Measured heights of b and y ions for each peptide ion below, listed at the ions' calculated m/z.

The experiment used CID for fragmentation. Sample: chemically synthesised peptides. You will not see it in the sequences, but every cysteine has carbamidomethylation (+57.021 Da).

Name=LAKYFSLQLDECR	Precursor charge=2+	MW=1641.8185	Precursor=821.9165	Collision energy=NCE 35
Peak m/z	Height	assignment
313.223	0.050	b3
335.150	0.190	y2
464.192	0.300	y3
467.227	0.020	y7++
476.287	0.360	b4
510.743	0.020	y8++
579.219	0.280	y4
623.355	0.250	b5
665.808	0.020	y10++
692.303	0.360	y5
710.387	0.100	b6
729.856	0.840	y11++
734.861	0.010	b12++
765.375	0.170	y12++
933.446	0.320	y7
951.530	0.120	b8
1020.478	0.800	y8
1064.614	0.130	b9
1167.546	1.000	y9
1179.641	0.220	b10
1308.683	0.090	b11
1330.610	0.650	y10
1458.705	0.030	y11
1468.714	0.020	b12
$$$$

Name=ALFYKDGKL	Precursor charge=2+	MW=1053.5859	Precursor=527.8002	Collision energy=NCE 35
Peak m/z	Height	assignment
185.128	0.140	b2
260.197	0.030	y2
317.218	0.170	y3
332.197	0.120	b3
398.205	0.020	b7++
432.245	0.200	y4
435.740	1.000	y7++
462.253	0.250	b8++
492.282	0.120	y8++
495.260	0.070	b4
560.340	0.120	y5
623.355	0.020	b5
723.404	0.260	y6
738.382	0.210	b6
795.404	0.040	b7
870.472	0.330	y7
923.499	0.080	b8
$$$$

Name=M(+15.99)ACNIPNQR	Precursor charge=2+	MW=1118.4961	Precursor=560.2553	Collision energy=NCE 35
Peak m/z	Height	assignment
175.119	0.020	y1
219.080	0.020	b2
257.640	0.010	y4++
303.178	0.020	y2
371.204	0.010	y6++
379.110	0.040	b3
417.220	0.030	y3
451.219	0.040	y7++
486.738	0.030	y8++
493.153	0.070	b4
514.273	1.000	y4
606.237	0.470	b5
627.357	0.050	y5
703.290	0.020	b6
741.400	0.090	y6
817.333	0.020	b7
901.431	0.060	y7
945.392	0.030	b8
972.468	0.050	y8
$$$$